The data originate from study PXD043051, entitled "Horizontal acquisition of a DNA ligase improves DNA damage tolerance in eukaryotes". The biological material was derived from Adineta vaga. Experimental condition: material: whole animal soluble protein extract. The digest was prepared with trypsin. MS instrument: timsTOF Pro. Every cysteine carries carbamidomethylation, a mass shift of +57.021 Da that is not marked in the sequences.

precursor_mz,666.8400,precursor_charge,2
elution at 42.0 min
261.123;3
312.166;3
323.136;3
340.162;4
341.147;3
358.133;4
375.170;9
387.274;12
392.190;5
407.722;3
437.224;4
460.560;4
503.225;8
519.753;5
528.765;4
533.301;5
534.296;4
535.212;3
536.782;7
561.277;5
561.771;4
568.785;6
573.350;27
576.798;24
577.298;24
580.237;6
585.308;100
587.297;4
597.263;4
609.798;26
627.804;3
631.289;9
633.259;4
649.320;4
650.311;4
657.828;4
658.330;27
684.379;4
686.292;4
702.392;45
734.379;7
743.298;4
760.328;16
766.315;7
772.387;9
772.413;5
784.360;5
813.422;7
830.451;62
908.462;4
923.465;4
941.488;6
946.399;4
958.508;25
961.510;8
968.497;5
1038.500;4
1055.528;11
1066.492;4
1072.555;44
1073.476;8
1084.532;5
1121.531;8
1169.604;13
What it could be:
#1 YPNQQEWIVR, probability 99%
PTMs: none; Elemental formula: C61H89N17O17; Error: +2.4 ppm; Matched intensity: 71%; Bond coverage: 7 of 9; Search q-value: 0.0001; Order taken from the database: I8-R10
Identified fragments:
387.274: y3
573.350: y4
702.392: y5
830.451: y6
958.508: y7
1072.555: y8
536.782: y8++
1169.604: y9
585.308: y9++
261.123: b2
375.170: b3
503.225: b4
631.289: b5
760.328: b6
946.399: b7
684.379: y5-H2O
813.422: y6-NH3
941.488: y7-NH3
1055.528: y8-NH3
576.798: y9-NH3++
743.298: b6-NH3
657.828: parent-H2O++
658.330: parent-NH3++
340.162: int. PNQ
597.263: int. PNQQE
577.298: y9-NH3++ M+1